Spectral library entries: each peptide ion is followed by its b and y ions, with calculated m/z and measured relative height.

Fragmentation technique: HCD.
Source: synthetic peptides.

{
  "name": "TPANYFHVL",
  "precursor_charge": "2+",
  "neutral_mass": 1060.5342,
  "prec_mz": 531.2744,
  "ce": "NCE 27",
  "mz": [132.102, 199.108, 231.170, 270.145, 368.229, 384.188, 416.193, 432.224, 465.727, 480.751, 515.298, 547.251, 678.361, 694.320, 792.404, 831.378, 863.441, 960.494],
  "intensity": [8, 19, 15, 9, 9, 6, 75, 2, 35, 100, 10, 5, 11, 9, 21, 25, 34, 9],
  "ion": ["y1+", "b2+", "y2+", "b3+", "y3+", "b4+", "b7++", "y7++", "b8++", "y8++", "y4+", "b5+", "y5+", "b6+", "y6+", "b7+", "y7+", "y8+"]
}

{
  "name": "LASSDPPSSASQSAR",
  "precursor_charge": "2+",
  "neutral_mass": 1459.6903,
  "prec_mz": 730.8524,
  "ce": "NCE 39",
  "mz": [175.119, 185.128, 272.160, 445.720, 474.219, 494.246, 548.279, 619.316, 706.348, 793.380, 890.433, 987.485],
  "intensity": [6, 27, 6, 19, 3, 54, 8, 8, 11, 23, 55, 100],
  "ion": ["y1+", "b2+", "b3+", "y9++", "b5+", "y10++", "y5+", "y6+", "y7+", "y8+", "y9+", "y10+"]
}

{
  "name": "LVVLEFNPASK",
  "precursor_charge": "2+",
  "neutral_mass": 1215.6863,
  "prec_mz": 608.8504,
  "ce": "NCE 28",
  "mz": [147.113, 213.160, 234.145, 312.228, 402.235, 425.312, 502.774, 516.278, 663.346, 792.389, 905.473, 1004.541, 1103.609],
  "intensity": [10, 100, 4, 37, 16, 5, 18, 11, 29, 64, 63, 77, 9],
  "ion": ["y1+", "b2+", "y2+", "b3+", "y4+", "b4+", "y9++", "y5+", "y6+", "y7+", "y8+", "y9+", "y10+"]
}

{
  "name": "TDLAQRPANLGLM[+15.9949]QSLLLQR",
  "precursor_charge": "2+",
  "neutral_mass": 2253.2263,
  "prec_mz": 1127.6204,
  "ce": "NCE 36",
  "mz": [175.119, 217.082, 303.178, 330.166, 401.203, 416.262, 529.262, 529.346, 569.304, 625.846, 642.430, 685.363, 699.364, 729.462, 853.453, 857.520, 967.496, 1004.556, 1019.583, 1080.580, 1117.640, 1137.601, 1250.685, 1569.878],
  "intensity": [100, 22, 26, 55, 24, 19, 8, 17, 14, 13, 21, 59, 5, 14, 8, 19, 17, 9, 18, 17, 6, 18, 21, 10],
  "ion": ["y1+", "b2+", "y2+", "b3+", "b4+", "y3+", "b5+", "y4+", "b11++", "b12++", "y5+", "b6+", "b13++", "y6+", "b8+", "y7+", "b9+", "y8+", "y18++", "b10+", "y9+", "b11+", "b12+", "y14+"]
}

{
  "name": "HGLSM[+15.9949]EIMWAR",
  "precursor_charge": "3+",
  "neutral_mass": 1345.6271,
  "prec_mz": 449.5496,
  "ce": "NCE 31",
  "mz": [175.119, 195.088, 216.621, 246.156, 308.172, 336.145, 395.204, 432.235, 542.239, 563.276, 671.282, 676.360, 784.366, 805.403],
  "intensity": [18, 4, 2, 8, 7, 10, 10, 40, 18, 100, 53, 15, 7, 7],
  "ion": ["y1+", "b2+", "y3++", "y2+", "b3+", "b6++", "b4+", "y3+", "b5+", "y4+", "b6+", "y5+", "b7+", "y6+"]
}

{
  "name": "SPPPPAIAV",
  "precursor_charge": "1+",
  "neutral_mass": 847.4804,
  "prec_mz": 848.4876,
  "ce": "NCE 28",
  "mz": [185.092, 189.123, 282.145, 302.207, 373.245, 379.198, 470.297, 567.350, 660.372, 664.403, 731.409, 761.456],
  "intensity": [6, 1, 8, 1, 1, 3, 4, 29, 14, 100, 6, 11],
  "ion": ["b2+", "y2+", "b3+", "y3+", "y4+", "b4+", "y5+", "y6+", "b7+", "y7+", "b8+", "y8+"]
}

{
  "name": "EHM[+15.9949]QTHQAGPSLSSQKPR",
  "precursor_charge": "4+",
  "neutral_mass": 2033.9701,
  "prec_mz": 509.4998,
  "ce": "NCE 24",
  "mz": [267.109, 272.172, 308.182, 351.698, 390.658, 400.267, 419.230, 454.688, 464.916, 490.206, 498.599, 500.283, 518.717, 528.325, 528.793, 541.285, 564.312, 590.297, 610.759, 615.357, 628.341, 667.301, 702.389, 780.309],
  "intensity": [25, 23, 11, 26, 19, 17, 10, 16, 12, 8, 17, 18, 5, 14, 38, 14, 59, 100, 23, 24, 42, 15, 27, 9],
  "ion": ["b2+", "y2+", "y5++", "y6++", "b6++", "y3+", "y12+++", "b7++", "y13+++", "b8++", "y14+++", "y9++", "b9++", "y4+", "y10++", "y15+++", "y11++", "y16+++", "b11++", "y5+", "y12++", "b12++", "y6+", "b6+"]
}

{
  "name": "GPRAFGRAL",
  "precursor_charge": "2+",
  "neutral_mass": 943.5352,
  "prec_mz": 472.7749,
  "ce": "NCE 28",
  "mz": [132.102, 203.139, 311.183, 371.709, 407.228, 444.264, 529.288, 563.330, 586.310, 634.367],
  "intensity": [100, 28, 16, 62, 46, 69, 13, 32, 17, 71],
  "ion": ["y1+", "y2+", "b3+", "b7++", "b8++", "y8++", "b5+", "y5+", "b6+", "y6+"]
}

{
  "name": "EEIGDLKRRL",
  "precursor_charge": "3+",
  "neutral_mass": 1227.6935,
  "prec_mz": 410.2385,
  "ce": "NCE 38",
  "mz": [132.102, 222.656, 259.092, 286.703, 288.203, 343.245, 400.759, 429.269, 444.304, 485.811, 550.333, 572.399, 857.532],
  "intensity": [1, 1, 3, 40, 4, 54, 5, 100, 1, 23, 2, 1, 1],
  "ion": ["y1+", "y3++", "b2+", "y4++", "y2+", "y5++", "y6++", "y7++", "y3+", "y8++", "y9++", "y4+", "y7+"]
}

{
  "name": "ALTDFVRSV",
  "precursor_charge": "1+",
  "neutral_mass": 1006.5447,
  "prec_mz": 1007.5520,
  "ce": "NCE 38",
  "mz": [185.128, 205.118, 286.176, 361.219, 401.203, 460.288, 548.271, 607.356, 647.340, 722.383, 803.441, 823.431, 890.473, 936.515],
  "intensity": [59, 6, 16, 18, 48, 11, 25, 100, 4, 8, 19, 3, 4, 3],
  "ion": ["b2+", "y2+", "b3+", "y3+", "b4+", "y4+", "b5+", "y5+", "b6+", "y6+", "b7+", "y7+", "b8+", "y8+"]
}